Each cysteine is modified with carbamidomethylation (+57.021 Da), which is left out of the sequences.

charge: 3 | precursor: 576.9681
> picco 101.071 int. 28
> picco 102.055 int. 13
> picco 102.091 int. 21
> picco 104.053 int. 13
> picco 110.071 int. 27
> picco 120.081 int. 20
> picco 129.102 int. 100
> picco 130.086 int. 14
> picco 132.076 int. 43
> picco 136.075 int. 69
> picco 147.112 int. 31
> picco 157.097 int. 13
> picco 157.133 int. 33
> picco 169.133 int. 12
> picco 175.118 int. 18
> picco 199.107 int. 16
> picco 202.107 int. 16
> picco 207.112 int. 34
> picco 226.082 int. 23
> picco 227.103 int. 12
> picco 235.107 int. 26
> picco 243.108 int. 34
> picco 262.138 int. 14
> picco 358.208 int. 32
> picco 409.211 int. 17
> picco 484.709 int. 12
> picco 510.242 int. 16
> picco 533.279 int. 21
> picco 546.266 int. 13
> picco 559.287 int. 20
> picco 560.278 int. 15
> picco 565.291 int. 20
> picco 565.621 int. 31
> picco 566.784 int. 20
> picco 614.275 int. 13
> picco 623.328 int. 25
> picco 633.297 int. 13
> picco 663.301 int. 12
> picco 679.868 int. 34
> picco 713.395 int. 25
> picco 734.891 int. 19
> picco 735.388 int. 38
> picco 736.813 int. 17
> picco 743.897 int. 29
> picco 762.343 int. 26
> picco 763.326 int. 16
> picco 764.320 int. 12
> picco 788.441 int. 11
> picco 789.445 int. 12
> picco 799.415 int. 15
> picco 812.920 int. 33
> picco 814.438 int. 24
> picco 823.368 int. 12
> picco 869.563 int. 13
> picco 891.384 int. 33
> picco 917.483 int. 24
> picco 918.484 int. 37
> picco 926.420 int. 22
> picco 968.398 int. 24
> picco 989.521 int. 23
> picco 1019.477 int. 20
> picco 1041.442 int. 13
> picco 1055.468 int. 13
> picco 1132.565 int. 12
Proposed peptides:
1) NQQLLLKEESHFDK [secure]
Modified residues: none
Elemental formula: C76H121N21O25
Theoretical neutral mass: 1727.8842 Da
Mass error: -1.0 ppm
Bonds covered: 12 of 13
Stretches of unproven order: N1-Q2
Assigned peaks: {"immonium Q": 101.071, "immonium E": 102.055, "immonium H": 110.071, "immonium F": 120.081, "y1-H2O": 129.102, "y1-NH3": 130.086, "y1": 147.112, "b2-NH3": 226.082, "b2": 243.108, "y2": 262.138, "y3": 409.211, "y8++": 510.242, "y4": 546.266, "y9++": 566.784, "y10++": 623.328, "y5": 633.297, "y11++": 679.868, "y12-H2O++": 734.891, "y12-NH3++": 735.388, "y12++": 743.897, "y6": 762.343, "y13-NH3++": 799.415, "y7": 891.384, "y8": 1019.477, "y9": 1132.565}

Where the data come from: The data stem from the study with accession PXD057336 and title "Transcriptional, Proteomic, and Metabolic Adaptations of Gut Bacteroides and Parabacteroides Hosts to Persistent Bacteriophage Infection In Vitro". Enzyme used for proteolysis: trypsin. These are HCD spectra acquired on Orbitrap Exploris 480.